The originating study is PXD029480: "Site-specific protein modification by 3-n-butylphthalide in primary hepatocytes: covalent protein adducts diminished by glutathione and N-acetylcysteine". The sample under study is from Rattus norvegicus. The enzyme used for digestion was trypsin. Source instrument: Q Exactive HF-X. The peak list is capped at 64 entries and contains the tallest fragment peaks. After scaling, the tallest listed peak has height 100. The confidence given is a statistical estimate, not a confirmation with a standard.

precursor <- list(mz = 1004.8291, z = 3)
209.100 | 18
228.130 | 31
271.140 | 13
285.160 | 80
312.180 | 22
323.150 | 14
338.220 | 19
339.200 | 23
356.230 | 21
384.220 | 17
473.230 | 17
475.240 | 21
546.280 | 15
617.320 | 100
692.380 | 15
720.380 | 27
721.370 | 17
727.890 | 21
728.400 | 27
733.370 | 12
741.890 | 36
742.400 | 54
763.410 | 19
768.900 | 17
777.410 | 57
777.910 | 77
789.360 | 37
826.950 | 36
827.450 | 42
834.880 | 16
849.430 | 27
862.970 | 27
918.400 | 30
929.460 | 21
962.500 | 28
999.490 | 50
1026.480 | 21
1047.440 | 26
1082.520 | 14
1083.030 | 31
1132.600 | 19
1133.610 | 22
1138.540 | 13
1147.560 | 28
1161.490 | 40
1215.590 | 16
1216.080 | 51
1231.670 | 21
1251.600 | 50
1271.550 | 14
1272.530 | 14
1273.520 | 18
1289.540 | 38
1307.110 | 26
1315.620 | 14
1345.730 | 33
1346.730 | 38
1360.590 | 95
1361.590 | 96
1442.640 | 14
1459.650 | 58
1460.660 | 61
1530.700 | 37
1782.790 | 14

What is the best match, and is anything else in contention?
LNGVQAHELGLVNHAVAQNEEGDAAYHR - confident

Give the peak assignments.
- 312.180: y2
- 475.240: y3
- 546.280: y4
- 617.320: y5
- 789.360: y7
- 918.400: y8
- 1047.440: y9
- 1161.490: y10
- 1289.540: y11
- 1360.590: y12
- 1459.650: y13
- 1530.700: y14
- 1082.520: y20^2
- 1215.590: y22^2
- 228.130: b2
- 285.160: b3
- 384.220: b4
- 720.380: b7
- 849.430: b8
- 962.500: b9
- 1132.600: b11
- 1231.670: b12
- 1345.730: b13
- 741.890: b14^2
- 777.410: b15^2
- 826.950: b16^2
- 1271.550: y11-H2O
- 1272.530: y11-NH3
- 1442.640: y13-NH3
- 1138.540: y21-NH3^2
- 733.370: b14-NH3^2
- 768.900: b15-NH3^2
- 356.230: a4
- 692.380: a7
- 271.140: internal NGV
- 777.910: b15^2+i
- 827.450: b16^2+i
- 1083.030: y20^2+i
- 1133.610: b11+i
- 1346.730: b13+i
- 1361.590: y12+i
- 1460.660: y13+i